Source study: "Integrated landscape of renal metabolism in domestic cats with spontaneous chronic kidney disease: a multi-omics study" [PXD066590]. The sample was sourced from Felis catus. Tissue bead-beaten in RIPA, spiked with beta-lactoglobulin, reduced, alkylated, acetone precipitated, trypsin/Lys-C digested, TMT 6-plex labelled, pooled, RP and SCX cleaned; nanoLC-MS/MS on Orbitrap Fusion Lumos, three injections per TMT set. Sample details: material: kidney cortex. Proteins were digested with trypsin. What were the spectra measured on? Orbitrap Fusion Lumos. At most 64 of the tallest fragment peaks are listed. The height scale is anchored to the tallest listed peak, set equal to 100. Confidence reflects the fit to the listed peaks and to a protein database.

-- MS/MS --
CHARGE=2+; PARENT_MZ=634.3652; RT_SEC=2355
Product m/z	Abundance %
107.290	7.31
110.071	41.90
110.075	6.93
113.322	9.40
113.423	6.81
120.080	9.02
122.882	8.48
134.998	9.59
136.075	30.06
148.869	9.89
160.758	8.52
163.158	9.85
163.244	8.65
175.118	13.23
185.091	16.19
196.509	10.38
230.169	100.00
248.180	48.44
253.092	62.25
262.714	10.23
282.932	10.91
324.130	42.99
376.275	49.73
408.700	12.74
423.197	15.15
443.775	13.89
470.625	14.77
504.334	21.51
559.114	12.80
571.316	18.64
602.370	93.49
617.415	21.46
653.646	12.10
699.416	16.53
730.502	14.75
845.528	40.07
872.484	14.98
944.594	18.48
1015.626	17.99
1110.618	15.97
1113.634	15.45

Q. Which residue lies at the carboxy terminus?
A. It is lysine (K).

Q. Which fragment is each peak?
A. 110.071 imm H, 230.169 tag ion, 253.092 b2, 324.130 b3, 376.275 y1, 423.197 b4, 504.334 y2, 617.415 y3, 730.502 y4, 845.528 y5, 944.594 y6, 1015.626 y7

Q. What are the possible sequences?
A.
  DHAVDLIQK[+229.1629]	0.99

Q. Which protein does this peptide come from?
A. C4a anaphylatoxin (A0ABI7YU38), residues 1147 to 1155.

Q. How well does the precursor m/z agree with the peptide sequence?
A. Expected m/z 634.3640; deviation +1.9 ppm.

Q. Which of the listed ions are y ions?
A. y1, y2, y3, y4, y5, y6 and y7.